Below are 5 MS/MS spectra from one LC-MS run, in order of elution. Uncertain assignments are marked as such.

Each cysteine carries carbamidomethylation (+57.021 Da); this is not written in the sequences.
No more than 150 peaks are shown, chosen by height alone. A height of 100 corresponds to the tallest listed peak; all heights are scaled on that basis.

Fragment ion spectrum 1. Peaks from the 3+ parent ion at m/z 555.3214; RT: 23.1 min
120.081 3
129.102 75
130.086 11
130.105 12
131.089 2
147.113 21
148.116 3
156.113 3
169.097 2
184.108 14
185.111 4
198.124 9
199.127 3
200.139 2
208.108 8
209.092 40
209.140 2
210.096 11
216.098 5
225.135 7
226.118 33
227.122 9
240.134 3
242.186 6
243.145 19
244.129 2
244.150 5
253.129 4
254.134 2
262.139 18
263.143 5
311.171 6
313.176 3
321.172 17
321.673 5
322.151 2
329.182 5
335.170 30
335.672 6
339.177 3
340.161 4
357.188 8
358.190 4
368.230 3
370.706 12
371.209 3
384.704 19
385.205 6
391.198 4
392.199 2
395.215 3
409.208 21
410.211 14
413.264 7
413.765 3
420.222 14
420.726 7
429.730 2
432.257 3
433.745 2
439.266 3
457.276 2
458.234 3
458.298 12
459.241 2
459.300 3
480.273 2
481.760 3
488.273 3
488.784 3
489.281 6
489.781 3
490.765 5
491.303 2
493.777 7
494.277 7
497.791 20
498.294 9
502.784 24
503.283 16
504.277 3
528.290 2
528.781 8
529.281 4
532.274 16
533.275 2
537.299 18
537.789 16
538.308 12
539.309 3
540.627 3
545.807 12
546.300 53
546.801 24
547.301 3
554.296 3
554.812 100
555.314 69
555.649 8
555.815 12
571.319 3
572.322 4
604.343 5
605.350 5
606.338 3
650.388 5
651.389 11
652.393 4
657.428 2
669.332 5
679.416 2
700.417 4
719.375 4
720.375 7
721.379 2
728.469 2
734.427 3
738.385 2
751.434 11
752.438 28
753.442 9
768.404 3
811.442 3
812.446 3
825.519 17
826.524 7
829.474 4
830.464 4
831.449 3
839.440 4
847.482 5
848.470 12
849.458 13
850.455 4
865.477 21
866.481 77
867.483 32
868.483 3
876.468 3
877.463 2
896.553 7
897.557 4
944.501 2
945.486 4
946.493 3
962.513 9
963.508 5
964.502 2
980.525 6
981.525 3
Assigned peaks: no assignments
Proposed peptide: unknown
A peptide near this m/z would explain some peaks: NKNTLKFDK/2 at m/z 554.31, with y1 147.113, b2 243.145, y2 262.139, b3 357.188, y3 409.208, b4 458.234, b5 571.319, y5 650.388, y6 751.434, y7 865.477

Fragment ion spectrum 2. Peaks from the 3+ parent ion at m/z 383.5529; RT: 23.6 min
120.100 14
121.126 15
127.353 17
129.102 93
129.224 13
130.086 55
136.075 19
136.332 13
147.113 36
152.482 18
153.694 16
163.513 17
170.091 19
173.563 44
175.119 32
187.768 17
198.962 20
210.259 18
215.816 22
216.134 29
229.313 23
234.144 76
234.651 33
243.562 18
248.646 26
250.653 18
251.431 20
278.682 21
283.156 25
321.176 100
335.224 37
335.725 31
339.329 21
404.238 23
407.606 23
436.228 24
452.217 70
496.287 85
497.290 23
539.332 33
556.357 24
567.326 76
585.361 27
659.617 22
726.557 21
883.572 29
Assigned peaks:
321.176 → y3
129.102 → y1-H2O
496.287 → b4-NH3
567.326 → b5-NH3
234.144 → y2
452.217 → y4
130.086 → y1-NH3
147.113 → y1
216.134 → y2-H2O
248.646 → b4-NH3++
283.156 → y5++
497.290 → b4-NH3 iso1
Proposed peptide: KRVEALMSSK
Certainty: 95%
Other possibilities: n/a
Matched intensity: 48%
Bond coverage: 5 of 9
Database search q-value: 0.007

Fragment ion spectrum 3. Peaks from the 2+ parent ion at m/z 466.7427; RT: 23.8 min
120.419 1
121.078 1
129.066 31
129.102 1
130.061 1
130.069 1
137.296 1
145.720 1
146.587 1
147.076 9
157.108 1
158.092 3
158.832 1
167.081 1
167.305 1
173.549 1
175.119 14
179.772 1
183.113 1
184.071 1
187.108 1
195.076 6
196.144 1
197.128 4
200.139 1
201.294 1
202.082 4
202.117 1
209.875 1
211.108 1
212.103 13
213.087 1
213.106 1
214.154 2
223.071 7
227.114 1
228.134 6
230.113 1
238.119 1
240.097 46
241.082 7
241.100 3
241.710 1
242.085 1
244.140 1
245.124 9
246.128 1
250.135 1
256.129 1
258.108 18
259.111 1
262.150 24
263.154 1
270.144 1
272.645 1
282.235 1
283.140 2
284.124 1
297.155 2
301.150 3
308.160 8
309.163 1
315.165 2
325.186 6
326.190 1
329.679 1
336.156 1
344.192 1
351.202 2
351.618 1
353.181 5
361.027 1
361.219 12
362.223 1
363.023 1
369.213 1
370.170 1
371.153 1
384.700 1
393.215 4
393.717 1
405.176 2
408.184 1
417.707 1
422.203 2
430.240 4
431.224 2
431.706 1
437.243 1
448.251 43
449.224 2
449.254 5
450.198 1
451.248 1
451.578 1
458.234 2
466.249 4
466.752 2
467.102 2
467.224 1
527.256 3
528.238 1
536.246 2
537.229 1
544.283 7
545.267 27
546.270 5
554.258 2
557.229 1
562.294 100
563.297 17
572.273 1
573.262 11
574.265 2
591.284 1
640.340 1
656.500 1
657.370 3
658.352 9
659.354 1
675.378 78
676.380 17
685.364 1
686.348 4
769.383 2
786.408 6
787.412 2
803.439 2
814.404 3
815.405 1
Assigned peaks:
675.378 → y6
240.097 → b2-H2O
262.150 → y2
258.108 → b2
676.380 → y6 iso1
175.119 → y1
361.219 → y3
658.352 → y6-NH3
245.124 → y2-NH3
241.082 → b2-NH3
786.408 → y7-NH3
393.215 → y7-H2O++
657.370 → y6-H2O
158.092 → y1-NH3
241.100 → b2-H2O iso1
458.234 → precursor-NH3++
787.412 → y7-NH3 iso1
315.165 → int(DKA)
803.439 → y7
554.258 → b5-H2O
393.717 → y7-H2O++ iso1
344.192 → y3-NH3
200.139 → int(KA)
659.354 → y6-NH3 iso1
259.111 → b2 iso1
362.223 → y3 iso1
187.108 → int(VS)
329.679 → y6-NH3++
244.140 → y2-H2O
246.128 → y2-NH3 iso1
263.154 → y2 iso1
157.108 → y1-H2O
230.113 → a2
242.085 → b2-NH3 iso1
Proposed peptide: EQDKAVSR
Certainty: 85%
Other possibilities: other 15%
Matched intensity: 41%
Bond coverage: 5 of 7
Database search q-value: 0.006

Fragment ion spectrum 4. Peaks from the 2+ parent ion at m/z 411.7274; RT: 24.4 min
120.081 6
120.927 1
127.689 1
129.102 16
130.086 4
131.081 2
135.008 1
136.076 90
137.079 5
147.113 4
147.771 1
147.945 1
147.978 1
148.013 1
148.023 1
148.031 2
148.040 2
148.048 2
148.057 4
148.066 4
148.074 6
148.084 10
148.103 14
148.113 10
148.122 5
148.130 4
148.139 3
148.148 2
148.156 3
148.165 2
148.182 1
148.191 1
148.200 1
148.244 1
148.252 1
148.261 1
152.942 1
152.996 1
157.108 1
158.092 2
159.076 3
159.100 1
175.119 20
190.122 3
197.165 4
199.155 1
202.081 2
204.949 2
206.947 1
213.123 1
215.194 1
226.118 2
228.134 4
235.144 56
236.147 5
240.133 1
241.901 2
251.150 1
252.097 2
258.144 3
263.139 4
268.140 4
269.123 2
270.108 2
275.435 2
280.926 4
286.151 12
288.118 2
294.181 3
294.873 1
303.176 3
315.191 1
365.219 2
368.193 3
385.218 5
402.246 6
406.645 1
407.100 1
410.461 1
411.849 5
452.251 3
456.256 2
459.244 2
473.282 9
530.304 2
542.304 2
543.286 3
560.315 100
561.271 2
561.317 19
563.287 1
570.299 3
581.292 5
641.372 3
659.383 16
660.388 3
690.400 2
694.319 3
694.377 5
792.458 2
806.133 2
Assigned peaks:
560.315 → y5
136.076 → Y immonium
235.144 → a2
175.119 → y1
561.317 → y5 iso1
659.383 → y6
286.151 → y2-NH3
473.282 → y4
402.246 → y3
137.079 → Y immonium iso1
236.147 → a2 iso1
385.218 → y3-NH3
228.134 → int(VQ)
263.139 → b2
660.388 → y6 iso1
641.372 → y6-H2O
159.076 → int(SA)
543.286 → y5-NH3
258.144 → int(VSA)
303.176 → y2
158.092 → y1-NH3
131.081 → int(SA-CO)
542.304 → y5-H2O
456.256 → y4-NH3
240.133 → int(VSA-H2O)
157.108 → y1-H2O
Proposed peptide: YVSAVQR
Certainty: 98%
Other possibilities: n/a
Matched intensity: 65%
Bond coverage: 6 of 6
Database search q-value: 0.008

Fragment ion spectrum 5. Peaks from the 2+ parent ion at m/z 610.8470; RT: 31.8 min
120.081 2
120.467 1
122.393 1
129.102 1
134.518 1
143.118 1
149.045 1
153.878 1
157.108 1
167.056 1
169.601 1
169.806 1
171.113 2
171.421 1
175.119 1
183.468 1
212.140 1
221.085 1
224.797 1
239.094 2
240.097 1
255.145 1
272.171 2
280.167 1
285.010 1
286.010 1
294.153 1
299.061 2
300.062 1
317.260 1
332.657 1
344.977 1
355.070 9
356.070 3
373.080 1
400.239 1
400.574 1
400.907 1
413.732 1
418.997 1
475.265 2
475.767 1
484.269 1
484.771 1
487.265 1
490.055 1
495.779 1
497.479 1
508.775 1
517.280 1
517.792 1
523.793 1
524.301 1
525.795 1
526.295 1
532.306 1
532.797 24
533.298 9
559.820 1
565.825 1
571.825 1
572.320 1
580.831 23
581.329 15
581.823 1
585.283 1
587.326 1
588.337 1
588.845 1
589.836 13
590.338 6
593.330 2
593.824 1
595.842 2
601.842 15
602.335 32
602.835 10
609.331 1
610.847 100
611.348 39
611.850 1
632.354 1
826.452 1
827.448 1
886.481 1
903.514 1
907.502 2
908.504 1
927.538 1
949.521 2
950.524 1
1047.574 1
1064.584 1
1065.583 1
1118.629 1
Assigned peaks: no assignments
Proposed peptide: none found

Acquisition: Peptides were generated by digestion with trypsin. The peptides were measured on Orbitrap Fusion.